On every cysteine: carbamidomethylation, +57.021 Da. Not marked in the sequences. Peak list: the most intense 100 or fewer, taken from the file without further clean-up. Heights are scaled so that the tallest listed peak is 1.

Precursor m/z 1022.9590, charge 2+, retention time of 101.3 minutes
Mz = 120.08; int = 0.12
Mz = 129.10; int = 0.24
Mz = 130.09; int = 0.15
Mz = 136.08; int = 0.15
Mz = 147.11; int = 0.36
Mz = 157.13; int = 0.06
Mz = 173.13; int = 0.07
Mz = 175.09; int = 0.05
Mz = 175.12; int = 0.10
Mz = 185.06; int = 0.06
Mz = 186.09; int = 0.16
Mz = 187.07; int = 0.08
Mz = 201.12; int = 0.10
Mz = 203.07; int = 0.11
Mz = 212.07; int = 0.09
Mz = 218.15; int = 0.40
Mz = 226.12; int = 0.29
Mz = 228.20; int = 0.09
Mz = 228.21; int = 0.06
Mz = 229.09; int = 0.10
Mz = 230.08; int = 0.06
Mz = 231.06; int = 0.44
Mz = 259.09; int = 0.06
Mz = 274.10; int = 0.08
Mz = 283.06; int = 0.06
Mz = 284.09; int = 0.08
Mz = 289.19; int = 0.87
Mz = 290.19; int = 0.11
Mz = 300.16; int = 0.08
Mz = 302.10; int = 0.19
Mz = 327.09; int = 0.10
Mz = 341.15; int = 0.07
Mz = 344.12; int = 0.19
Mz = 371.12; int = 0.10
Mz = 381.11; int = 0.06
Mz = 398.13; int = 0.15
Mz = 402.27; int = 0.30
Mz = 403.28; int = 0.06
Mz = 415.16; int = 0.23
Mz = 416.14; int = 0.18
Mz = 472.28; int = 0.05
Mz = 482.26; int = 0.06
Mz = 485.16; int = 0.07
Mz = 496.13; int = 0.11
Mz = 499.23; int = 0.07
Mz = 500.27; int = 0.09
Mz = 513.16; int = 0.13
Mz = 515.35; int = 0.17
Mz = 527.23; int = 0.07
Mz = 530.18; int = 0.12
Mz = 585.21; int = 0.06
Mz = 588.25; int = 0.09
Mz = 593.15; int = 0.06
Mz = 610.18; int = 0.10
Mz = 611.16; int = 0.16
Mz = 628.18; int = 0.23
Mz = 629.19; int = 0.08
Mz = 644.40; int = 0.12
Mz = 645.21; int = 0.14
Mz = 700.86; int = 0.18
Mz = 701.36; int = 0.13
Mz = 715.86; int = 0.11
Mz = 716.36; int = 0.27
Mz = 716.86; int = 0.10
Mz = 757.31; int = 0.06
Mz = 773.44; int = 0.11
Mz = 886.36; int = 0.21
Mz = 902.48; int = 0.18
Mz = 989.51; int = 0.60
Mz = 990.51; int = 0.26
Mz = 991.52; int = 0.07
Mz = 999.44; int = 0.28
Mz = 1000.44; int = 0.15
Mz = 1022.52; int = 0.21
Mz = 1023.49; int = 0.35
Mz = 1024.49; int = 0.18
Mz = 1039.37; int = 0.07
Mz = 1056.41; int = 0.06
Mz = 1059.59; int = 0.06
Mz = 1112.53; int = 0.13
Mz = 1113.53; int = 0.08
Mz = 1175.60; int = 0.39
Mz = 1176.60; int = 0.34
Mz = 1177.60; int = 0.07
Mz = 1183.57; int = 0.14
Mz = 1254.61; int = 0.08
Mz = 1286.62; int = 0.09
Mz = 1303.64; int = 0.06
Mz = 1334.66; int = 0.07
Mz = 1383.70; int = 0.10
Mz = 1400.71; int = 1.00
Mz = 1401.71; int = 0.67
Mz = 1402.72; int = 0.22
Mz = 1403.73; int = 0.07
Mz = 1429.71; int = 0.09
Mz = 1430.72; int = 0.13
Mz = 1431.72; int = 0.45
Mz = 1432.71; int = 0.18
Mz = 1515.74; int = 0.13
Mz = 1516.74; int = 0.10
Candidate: DDANNDPQWSEEQ[Deamidated]LIAAK
Match confidence: almost certain, 99%
Modified residues: deamidation on Q13
Monoisotopic mass: 2043.9021 Da
Precursor error: +0.6 ppm
Matched intensity: 66%
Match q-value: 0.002
From protein: Bifunctional phosphoribosylaminoimidazole carboxylase/phosphoribosylaminoimidazole succinocarboxamide synthetase (PAICS, P22234)
Protein's organism: Homo sapiens
Precursor neutral mass: 2043.903 Da
Fragment annotation: y1 = 147.11 | y2 = 218.15 | y3 = 289.19 | y4 = 402.27 | y5 = 515.35 | y6 = 644.40 | y7 = 773.44 | y8 = 902.48 | y9 = 989.51 | y10 = 1175.60 | y12 = 1400.71 | y12++ = 700.86 | y13 = 1515.74 | b2 = 231.06 | b3 = 302.10 | b4 = 416.14 | b5 = 530.18 | b6 = 645.21 | b9 = 1056.41 | y1-H2O = 129.10 | y1-NH3 = 130.09 | y2-NH3 = 201.12 | y11-NH3 = 1286.62 | b3-H2O = 284.09 | b4-H2O = 398.13 | b5-NH3 = 513.16 | b6-NH3 = 628.18 | b9-NH3 = 1039.37 | a2 = 203.07 | a3 = 274.10 | AN internal = 186.09 | DA internal = 187.07 | PQ internal = 226.12 | NN internal = 229.09 | ND internal = 230.08 | EE internal = 259.09 | DPQ internal = 341.15 | NND internal = 344.12 | DANN internal = 415.16 | PQWS internal = 499.23 | DPQW internal = 527.23 | PQWSEE internal = 757.31 | y3 isotope = 290.19 | y4 isotope = 403.28 | b6-NH3 isotope = 629.19 | y12++ isotope = 701.36 | y9 isotope = 990.51 | y9 2nd isotope = 991.52 | y10 isotope = 1176.60 | y10 2nd isotope = 1177.60 | y12 isotope = 1401.71 | y12 2nd isotope = 1402.72 | y12 3rd isotope = 1403.73 | y13 isotope = 1516.74

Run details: Derived from Homo sapiens. The study asks how acute myeloid leukemia cells become resistant to venetoclax and gilteritinib, with RAS pathway stimulation as the suspected cause. Kinome profiling by multiplexed kinase inhibitor bead enrichment compared MOLM-14 cells with wild type or G12C-mutant NRAS, either treatment-naive or venetoclax resistant. Recorded for this sample: strain: MOLM-14; material: cells; genotype: NRAS G12C; extract: multiplexed kinase inhibitor bead enrichment. Peptides were produced with trypsin as the protease. Fragment spectra were generated by HCD and measured on Q Exactive HF.